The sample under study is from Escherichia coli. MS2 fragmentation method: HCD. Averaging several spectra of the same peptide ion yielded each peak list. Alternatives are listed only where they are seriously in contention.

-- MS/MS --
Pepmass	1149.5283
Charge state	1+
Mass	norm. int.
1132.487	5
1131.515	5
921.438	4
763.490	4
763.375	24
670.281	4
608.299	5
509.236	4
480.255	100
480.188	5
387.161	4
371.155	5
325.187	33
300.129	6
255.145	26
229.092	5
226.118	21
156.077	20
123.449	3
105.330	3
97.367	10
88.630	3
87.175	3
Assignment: NNASPADPQVH
Estimated probability: 0.99
Bond coverage: 6 of 10 | Source protein: 33 kDa chaperonin (hslO, P0A6Y5) | Residues: 282-292 | Taxon: Escherichia coli
Annotated peaks: 156.077 is y1 | 255.145 is y2 | 480.255 is y4 | 763.375 is y7 | 921.438 is y9 | 229.092 is b2 | 300.129 is b3 | 387.161 is b4 | 670.281 is b7 | 1131.515 is p-H2O | 1132.487 is p-NH3 | 226.118 is int(PQ) | 325.187 is int(PQV) | 371.155 is int(SPAD) | 509.236 is int(PADPQ) | 608.299 is int(PADPQV)